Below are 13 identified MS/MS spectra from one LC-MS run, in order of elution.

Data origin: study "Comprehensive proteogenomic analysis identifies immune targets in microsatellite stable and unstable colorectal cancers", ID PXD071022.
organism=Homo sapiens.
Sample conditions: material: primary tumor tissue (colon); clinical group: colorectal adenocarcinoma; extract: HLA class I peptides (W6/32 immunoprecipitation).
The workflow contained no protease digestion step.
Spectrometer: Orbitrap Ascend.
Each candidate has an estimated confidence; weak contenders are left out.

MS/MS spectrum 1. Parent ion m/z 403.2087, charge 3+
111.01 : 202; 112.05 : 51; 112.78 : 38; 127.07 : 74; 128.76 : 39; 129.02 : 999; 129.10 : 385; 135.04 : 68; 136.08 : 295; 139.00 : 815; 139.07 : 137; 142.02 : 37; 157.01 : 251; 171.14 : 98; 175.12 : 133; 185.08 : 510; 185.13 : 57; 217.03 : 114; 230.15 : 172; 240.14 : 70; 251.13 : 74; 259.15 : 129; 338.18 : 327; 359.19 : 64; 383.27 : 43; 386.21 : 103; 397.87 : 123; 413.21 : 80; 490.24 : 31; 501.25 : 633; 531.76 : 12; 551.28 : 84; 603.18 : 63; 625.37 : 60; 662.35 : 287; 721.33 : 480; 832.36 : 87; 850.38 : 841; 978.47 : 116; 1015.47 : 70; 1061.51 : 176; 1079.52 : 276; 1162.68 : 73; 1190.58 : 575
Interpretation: KTKEGYYYR (99%)
Peak labels: 175.12 is y1, 338.18 is y2, 501.25 is y3, 251.13 is y3++, 721.33 is y5, 850.38 is y6, 978.47 is y7, 1079.52 is y8, 230.15 is b2, 832.36 is y6-H2O, 1061.51 is y8-H2O, 359.19 is internal TKE, 136.08 is Y immonium

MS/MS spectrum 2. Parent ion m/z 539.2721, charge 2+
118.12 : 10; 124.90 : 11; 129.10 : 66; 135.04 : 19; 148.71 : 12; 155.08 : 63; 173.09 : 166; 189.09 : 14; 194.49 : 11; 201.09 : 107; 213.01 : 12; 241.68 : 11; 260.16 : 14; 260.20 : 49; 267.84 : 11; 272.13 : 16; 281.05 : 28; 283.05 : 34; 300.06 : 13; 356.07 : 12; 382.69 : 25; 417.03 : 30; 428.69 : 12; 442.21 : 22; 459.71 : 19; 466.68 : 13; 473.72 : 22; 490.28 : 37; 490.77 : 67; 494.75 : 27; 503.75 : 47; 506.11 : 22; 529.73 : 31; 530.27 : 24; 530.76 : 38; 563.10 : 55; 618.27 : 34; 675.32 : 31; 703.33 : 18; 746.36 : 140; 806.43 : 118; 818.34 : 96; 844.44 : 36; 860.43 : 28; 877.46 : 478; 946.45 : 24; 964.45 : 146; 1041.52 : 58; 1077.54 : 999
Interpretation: AEAGSRMDKL (99%)
Peak labels: 260.20 is y2, 806.43 is y7, 877.46 is y8, 503.75 is y9++, 201.09 is b2, 272.13 is b3, 703.33 is b7, 818.34 is b8, 946.45 is b9, 473.72 is b9++, 860.43 is y8-NH3, 494.75 is y9-H2O++, 173.09 is a2, 675.32 is a7, 530.27 is prec-H2O++, 530.76 is prec-NH3++, 1077.54 is prec

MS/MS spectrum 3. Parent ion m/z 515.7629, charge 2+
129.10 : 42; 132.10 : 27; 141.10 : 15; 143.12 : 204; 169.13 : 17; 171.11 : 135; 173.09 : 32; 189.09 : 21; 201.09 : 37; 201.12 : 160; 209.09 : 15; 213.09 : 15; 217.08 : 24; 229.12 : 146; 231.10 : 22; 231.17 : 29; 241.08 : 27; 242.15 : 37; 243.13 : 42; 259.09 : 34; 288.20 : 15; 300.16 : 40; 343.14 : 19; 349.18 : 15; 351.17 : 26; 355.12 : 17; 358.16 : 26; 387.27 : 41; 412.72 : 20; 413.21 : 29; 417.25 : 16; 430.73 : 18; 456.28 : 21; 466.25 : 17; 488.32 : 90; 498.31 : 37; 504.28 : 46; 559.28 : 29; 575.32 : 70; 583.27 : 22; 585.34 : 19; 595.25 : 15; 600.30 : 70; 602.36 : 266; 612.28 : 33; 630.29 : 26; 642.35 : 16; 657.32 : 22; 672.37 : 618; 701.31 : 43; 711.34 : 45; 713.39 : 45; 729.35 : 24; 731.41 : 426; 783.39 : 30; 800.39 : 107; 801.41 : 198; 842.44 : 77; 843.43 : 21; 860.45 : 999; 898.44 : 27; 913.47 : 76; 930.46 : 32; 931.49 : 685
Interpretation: KEDNIGNQL (90%)
Peak labels: 132.10 is y1, 600.30 is b5, 657.32 is b6, 242.15 is y2-H2O, 243.13 is y2-NH3, 413.21 is y4-H2O, 583.27 is b5-NH3
Probably co-isolated: VAEENTRVL/2 at m/z 515.78, with 171.11 is b2, 231.17 is y2, 300.16 is b3, 387.27 is y3, 488.32 is y4, 602.36 is y5, 731.41 is y6, 800.39 is b7, 860.45 is y7, 931.49 is y8

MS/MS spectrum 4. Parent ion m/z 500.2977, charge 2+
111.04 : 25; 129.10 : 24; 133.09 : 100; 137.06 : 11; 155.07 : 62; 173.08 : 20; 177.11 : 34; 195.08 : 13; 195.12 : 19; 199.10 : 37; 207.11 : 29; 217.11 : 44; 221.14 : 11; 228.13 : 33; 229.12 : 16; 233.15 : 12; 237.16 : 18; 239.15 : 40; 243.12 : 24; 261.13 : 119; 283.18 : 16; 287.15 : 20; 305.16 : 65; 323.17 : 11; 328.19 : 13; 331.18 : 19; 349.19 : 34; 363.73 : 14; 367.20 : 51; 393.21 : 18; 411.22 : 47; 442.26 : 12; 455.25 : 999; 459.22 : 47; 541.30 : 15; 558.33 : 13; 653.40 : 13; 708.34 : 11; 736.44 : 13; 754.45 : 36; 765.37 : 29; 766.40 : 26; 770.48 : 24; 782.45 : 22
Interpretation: TQVKTPVQV (90%)
Peak labels: 442.26 is y4, 770.48 is y7, 558.33 is b5, 328.19 is b6++, 754.45 is b7, 228.13 is y2-H2O, 229.12 is y2-NH3, 653.40 is y6-H2O, 541.30 is b5-NH3, 736.44 is b7-H2O

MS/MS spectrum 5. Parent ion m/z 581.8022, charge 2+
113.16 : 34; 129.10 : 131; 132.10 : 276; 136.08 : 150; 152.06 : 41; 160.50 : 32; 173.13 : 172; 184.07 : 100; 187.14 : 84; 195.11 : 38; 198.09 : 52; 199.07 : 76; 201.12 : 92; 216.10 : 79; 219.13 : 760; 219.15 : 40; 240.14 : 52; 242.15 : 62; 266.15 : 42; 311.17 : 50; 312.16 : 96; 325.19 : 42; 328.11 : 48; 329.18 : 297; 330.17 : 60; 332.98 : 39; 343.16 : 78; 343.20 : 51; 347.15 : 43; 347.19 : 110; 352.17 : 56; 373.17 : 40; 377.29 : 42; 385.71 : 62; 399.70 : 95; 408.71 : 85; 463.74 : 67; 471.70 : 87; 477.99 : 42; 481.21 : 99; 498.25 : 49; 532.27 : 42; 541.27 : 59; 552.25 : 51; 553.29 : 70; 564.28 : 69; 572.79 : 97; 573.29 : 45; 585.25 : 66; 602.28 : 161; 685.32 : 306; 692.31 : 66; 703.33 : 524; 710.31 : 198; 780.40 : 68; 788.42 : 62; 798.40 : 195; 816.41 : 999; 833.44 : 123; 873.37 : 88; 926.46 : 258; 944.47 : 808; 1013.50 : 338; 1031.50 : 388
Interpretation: KEDTQTLQSL (99%)
Peak labels: 132.10 is y1, 219.13 is y2, 347.19 is y3, 373.17 is b3, 602.28 is b5, 703.33 is b6, 352.17 is b6++, 816.41 is b7, 408.71 is b7++, 944.47 is b8, 1031.50 is b9, 201.12 is y2-H2O, 329.18 is y3-H2O, 330.17 is y3-NH3, 240.14 is b2-H2O, 585.25 is b5-NH3, 685.32 is b6-H2O, 343.16 is b6-H2O++, 798.40 is b7-H2O, 399.70 is b7-H2O++, 926.46 is b8-H2O, 463.74 is b8-H2O++, 1013.50 is b9-H2O, 788.42 is a7, 572.79 is prec-H2O++, 573.29 is prec-NH3++, 198.09 is internal QS-H2O, 216.10 is internal QS, 242.15 is internal LQ, 343.20 is internal QTL

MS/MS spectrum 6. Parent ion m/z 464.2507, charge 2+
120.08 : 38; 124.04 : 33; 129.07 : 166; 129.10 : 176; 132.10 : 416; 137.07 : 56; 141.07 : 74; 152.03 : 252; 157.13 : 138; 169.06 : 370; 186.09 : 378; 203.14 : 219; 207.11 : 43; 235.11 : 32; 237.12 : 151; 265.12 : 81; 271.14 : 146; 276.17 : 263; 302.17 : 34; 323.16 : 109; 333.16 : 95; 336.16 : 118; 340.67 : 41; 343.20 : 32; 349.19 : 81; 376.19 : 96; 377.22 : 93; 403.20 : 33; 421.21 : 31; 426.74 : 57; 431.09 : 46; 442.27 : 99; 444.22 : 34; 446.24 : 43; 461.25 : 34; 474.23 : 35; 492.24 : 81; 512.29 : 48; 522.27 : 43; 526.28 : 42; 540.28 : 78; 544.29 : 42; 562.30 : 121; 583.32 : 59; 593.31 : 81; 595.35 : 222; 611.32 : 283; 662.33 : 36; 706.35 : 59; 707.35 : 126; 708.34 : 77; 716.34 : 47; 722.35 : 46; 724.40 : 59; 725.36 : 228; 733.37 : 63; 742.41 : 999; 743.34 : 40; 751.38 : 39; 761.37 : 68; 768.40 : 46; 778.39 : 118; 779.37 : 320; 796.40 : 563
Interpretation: GQFKTYAI (99%)
Peak labels: 132.10 is y1, 203.14 is y2, 595.35 is y5, 742.41 is y6, 186.09 is b2, 333.16 is b3, 461.25 is b4, 562.30 is b5, 725.36 is b6, 796.40 is b7, 724.40 is y6-H2O, 426.74 is y7-H2O++, 169.06 is b2-NH3, 444.22 is b4-NH3, 544.29 is b5-H2O, 707.35 is b6-H2O, 708.34 is b6-NH3, 778.39 is b7-H2O, 779.37 is b7-NH3, 768.40 is a7, 207.11 is internal YA-CO, 235.11 is internal YA, 237.12 is internal TY-CO, 265.12 is internal TY, 276.17 is internal FK, 336.16 is internal TYA, 377.22 is internal FKT, 540.28 is internal FKTY, 120.08 is F immonium

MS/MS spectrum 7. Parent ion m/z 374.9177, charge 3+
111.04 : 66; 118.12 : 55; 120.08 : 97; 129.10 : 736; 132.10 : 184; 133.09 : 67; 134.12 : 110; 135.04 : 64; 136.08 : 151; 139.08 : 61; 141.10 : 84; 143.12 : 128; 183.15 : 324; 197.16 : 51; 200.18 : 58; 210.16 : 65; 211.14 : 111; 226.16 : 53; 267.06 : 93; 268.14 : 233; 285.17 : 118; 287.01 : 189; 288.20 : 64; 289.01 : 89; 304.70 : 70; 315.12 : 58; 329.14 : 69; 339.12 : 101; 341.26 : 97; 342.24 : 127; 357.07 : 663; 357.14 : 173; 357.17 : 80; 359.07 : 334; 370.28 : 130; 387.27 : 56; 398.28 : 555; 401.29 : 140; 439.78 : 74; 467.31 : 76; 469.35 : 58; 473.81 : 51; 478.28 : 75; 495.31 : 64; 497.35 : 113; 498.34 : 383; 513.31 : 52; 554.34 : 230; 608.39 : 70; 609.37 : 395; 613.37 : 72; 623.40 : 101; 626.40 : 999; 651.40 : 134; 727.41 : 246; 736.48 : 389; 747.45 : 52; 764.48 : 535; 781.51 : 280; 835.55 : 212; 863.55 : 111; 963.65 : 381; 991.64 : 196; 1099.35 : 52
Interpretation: KVLGVQRPLL (99%)
Peak labels: 132.10 is y1, 342.24 is y3, 498.34 is y4, 626.40 is y5, 341.26 is b3, 398.28 is b4, 497.35 is b5, 781.51 is b7, 439.78 is b8++, 991.64 is b9, 609.37 is y5-NH3, 210.16 is b2-H2O, 211.14 is b2-NH3, 764.48 is b7-NH3, 200.18 is a2, 370.28 is a4, 469.35 is a5, 963.65 is a9, 495.31 is internal QRPL

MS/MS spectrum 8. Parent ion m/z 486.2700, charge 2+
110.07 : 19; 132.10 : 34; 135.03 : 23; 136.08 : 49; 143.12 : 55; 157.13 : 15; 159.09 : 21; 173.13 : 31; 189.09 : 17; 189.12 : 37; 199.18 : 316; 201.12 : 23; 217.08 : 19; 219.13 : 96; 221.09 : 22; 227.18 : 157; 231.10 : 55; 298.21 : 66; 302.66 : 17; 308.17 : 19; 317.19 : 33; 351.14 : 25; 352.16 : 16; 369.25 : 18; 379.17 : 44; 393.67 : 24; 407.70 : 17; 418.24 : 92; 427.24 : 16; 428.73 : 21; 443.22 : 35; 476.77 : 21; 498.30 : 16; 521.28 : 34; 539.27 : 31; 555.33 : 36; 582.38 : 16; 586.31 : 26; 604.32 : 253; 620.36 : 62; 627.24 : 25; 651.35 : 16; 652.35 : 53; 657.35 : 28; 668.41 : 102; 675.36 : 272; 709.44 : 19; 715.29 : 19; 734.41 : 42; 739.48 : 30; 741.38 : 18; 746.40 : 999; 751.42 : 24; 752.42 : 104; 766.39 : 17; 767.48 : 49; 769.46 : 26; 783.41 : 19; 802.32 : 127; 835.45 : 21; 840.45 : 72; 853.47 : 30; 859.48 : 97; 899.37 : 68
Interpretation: GLHNVVYGI (90%)
Peak labels: 132.10 is y1, 189.12 is y2, 308.17 is b3, 521.28 is b5, 620.36 is b6, 783.41 is b7, 840.45 is b8, 766.39 is b7-NH3, 143.12 is a2, 110.07 is H immonium, 136.08 is Y immonium
Probably co-isolated: LLAAWTARA/2 at m/z 486.79, with 227.18 is b2, 298.21 is b3, 317.19 is y3, 369.25 is b4, 418.24 is y4, 555.33 is b5, 604.32 is y5, 675.36 is y6, 746.40 is y7, 859.48 is y8

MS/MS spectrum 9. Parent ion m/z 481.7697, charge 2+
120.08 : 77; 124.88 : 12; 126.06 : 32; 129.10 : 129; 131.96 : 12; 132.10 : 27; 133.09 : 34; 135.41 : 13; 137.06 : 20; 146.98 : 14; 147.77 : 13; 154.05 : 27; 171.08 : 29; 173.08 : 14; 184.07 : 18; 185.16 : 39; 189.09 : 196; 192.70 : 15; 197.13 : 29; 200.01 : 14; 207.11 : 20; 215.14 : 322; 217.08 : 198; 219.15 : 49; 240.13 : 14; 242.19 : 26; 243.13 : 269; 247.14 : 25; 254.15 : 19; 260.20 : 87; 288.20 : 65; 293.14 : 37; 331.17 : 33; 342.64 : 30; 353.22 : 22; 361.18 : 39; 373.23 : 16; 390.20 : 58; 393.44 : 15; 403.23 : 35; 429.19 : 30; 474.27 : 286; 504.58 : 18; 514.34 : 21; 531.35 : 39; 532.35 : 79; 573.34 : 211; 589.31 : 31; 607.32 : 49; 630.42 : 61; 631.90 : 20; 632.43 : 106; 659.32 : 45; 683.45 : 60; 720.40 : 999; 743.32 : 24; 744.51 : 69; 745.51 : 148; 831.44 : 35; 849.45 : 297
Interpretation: IEFVADRL (99%)
Peak labels: 132.10 is y1, 288.20 is y2, 403.23 is y3, 474.27 is y4, 573.34 is y5, 720.40 is y6, 849.45 is y7, 243.13 is b2, 390.20 is b3, 831.44 is b7, 215.14 is a2, 219.15 is internal FV-CO, 247.14 is internal FV, 120.08 is F immonium

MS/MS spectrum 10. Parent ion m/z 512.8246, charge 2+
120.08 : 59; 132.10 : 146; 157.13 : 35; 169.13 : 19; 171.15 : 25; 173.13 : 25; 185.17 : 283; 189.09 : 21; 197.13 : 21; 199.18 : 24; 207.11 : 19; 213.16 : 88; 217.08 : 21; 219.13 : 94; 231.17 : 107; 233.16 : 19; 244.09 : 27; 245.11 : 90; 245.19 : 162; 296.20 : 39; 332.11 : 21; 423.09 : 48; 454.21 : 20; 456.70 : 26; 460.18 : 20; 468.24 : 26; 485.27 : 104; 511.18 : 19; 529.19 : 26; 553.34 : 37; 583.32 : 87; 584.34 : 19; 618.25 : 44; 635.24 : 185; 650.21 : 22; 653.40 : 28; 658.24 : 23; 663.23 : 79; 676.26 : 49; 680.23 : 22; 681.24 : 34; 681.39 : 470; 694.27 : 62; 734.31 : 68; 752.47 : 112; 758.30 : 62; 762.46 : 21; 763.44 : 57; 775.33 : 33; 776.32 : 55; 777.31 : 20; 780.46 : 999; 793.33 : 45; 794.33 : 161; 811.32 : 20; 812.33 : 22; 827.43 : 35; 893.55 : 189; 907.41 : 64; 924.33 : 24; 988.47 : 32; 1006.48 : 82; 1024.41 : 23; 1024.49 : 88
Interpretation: KENLPVVIL (99%)
Peak labels: 132.10 is y1, 245.19 is y2, 485.27 is b4, 681.39 is b6, 780.46 is b7, 893.55 is b8, 468.24 is b4-NH3, 762.46 is b7-H2O, 763.44 is b7-NH3, 653.40 is a6, 752.47 is a7, 169.13 is internal PV-CO, 185.17 is internal VI-CO, 197.13 is internal PV, 213.16 is internal VI, 244.09 is internal EN, 296.20 is internal PVV

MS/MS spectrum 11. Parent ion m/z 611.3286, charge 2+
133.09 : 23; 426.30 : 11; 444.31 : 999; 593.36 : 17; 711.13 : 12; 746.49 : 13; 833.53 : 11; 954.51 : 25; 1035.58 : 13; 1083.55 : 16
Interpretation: GEDSSFLVVRL (90%)
Peak labels: 746.49 is y6, 833.53 is y7, 1035.58 is y9

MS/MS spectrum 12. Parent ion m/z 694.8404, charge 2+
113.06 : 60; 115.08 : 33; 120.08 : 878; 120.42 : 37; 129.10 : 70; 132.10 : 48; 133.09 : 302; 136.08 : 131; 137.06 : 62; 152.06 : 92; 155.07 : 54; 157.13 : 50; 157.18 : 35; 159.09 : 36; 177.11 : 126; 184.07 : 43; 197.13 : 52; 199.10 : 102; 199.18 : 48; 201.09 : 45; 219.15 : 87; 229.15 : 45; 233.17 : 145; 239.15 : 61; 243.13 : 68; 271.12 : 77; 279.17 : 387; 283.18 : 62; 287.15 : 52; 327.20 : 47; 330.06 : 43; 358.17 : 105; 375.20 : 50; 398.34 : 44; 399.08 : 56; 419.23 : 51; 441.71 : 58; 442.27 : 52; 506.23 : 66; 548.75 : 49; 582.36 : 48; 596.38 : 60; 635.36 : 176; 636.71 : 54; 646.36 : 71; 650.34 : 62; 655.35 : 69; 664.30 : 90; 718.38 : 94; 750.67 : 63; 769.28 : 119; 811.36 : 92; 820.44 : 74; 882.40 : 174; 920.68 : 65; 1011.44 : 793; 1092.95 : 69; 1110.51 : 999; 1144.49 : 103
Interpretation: KEYNEFAEVFL (99%)
Peak labels: 132.10 is y1, 279.17 is y2, 664.30 is b5, 811.36 is b6, 882.40 is b7, 441.71 is b7++, 1011.44 is b8, 506.23 is b8++, 1110.51 is b9, 201.09 is internal AE, 120.08 is F immonium, 136.08 is Y immonium

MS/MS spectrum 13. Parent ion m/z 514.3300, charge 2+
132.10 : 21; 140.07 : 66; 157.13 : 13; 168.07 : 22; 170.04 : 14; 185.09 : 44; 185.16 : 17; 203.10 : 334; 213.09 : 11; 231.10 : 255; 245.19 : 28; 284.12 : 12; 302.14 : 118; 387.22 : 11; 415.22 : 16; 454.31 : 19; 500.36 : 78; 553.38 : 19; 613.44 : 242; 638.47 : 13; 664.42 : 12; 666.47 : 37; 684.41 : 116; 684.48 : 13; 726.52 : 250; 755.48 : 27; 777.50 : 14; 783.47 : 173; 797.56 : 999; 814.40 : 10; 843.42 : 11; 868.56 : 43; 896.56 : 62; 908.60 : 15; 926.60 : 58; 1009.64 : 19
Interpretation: TEALLRVLL (99%)
Peak labels: 132.10 is y1, 245.19 is y2, 500.36 is y4, 613.44 is y5, 726.52 is y6, 797.56 is y7, 926.60 is y8, 231.10 is b2, 302.14 is b3, 415.22 is b4, 684.41 is b6, 783.47 is b7, 896.56 is b8, 908.60 is y8-H2O, 213.09 is b2-H2O, 284.12 is b3-H2O, 203.10 is a2, 387.22 is a4, 755.48 is a7, 868.56 is a8, 454.31 is internal ALLR